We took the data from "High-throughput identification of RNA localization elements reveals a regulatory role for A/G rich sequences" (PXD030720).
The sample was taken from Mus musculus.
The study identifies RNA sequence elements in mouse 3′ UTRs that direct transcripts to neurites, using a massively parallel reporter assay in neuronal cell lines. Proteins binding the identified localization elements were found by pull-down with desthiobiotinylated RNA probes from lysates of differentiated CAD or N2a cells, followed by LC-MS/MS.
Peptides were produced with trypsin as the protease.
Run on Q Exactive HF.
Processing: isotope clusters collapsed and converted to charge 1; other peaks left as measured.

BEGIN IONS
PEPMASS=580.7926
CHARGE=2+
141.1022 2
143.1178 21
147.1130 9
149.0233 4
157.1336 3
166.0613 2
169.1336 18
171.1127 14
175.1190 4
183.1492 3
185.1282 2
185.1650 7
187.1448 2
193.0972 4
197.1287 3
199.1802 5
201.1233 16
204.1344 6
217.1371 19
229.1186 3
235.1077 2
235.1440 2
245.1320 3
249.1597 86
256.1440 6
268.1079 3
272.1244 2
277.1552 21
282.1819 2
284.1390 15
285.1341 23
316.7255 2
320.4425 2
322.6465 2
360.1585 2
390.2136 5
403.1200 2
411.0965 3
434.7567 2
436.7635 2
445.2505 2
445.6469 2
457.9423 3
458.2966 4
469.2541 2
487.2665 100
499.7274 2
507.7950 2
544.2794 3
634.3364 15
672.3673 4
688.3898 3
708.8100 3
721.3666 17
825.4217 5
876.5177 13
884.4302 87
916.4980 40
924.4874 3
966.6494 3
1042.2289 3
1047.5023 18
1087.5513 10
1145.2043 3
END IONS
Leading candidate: LYYSFPWGK, probability 0.99
Modified residues: none; Formula: C60H77N11O13; Calculated monoisotopic mass: 1159.5702 Da; Precursor mass error: +0.4 ppm; Share of listed intensity explained: 57%; From protein: DNA polymerase subunit gamma-2 (Polg2, Q9QZM2); Protein positions: 263-271; Taxon: Mus musculus
Labelled peaks:
ion	m/z
y4	487.2665
y7	884.4302
a2	249.1597
b2	277.1552
y8	1047.5023
y6	721.3666
y5	634.3364
internal PW	284.1390
y1	147.1130
y2	204.1344
internal PW-CO	256.1440
y3	390.2136
y4-H2O	469.2541
internal SF	235.1077